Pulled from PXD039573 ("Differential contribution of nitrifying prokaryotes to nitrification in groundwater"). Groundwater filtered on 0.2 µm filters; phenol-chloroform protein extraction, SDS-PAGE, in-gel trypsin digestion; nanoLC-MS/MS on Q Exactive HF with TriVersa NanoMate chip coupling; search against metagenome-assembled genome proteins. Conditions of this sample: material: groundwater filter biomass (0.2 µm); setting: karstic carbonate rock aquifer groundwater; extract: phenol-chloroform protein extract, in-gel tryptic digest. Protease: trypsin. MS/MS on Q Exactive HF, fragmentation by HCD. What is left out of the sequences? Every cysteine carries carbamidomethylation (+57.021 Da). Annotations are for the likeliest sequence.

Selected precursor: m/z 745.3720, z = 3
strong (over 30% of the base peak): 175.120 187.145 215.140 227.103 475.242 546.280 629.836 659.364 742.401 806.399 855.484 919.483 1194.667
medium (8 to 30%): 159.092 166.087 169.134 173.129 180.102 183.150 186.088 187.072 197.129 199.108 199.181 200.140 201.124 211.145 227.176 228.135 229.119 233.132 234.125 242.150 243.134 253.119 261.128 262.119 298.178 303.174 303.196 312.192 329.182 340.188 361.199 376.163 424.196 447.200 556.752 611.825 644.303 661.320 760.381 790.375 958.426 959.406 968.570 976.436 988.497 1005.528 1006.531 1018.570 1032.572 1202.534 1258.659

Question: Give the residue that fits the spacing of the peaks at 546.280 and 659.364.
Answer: The difference is 113.084, which corresponds to leucine or isoleucine (L/I), residue mass 113.084.

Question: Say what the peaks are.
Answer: 175.120 y1 +R, 361.199 y2 +W, 475.242 y3 +N, 546.280 y4 +A, 659.364 y5 +L, 806.399 y6 +M[Oxidation], 919.483 y7 +L, 1032.572 y8 +L, 1258.659 y10 +PE, 629.836 y10²⁺, 215.140 b2 +TL, 329.182 b3 +N, 790.375 b7, 976.436 b9 +GE, 1202.534 b11 +PE, 742.401 y6-CH4SO, 855.484 y7-CH4SO, 968.570 y8-CH4SO, 1194.667 y10-CH4SO, 197.129 b2-H2O, 644.303 b6-NH3, 958.426 b9-H2O, 959.406 b9-NH3, 187.145 a2, 186.088 internal NA, 187.072 internal EG, 199.108 internal EP-CO, 199.181 internal LL-CO, 200.140 internal LN-CO, 227.103 internal EP, 227.176 internal LL, 228.135 internal LN, 233.132 internal LM[Oxidation]-CO, 234.125 internal NF-CO, 243.134 internal EL, 261.128 internal LM[Oxidation], 262.119 internal NF, 340.188 internal PEL, 376.163 internal NFN, 447.200 internal NFNA, 159.092 W immonium

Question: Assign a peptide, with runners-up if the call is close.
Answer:
1. TLNFNAEGEPELLM[Oxidation]LANWR (99%)

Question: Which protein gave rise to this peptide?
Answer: Carbonic anhydrase 2 (CA2, P00921, Bos taurus), residues 227 to 245.

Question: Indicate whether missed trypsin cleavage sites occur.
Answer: Zero.

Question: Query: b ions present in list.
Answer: b2, b3, b7, b9 and b11.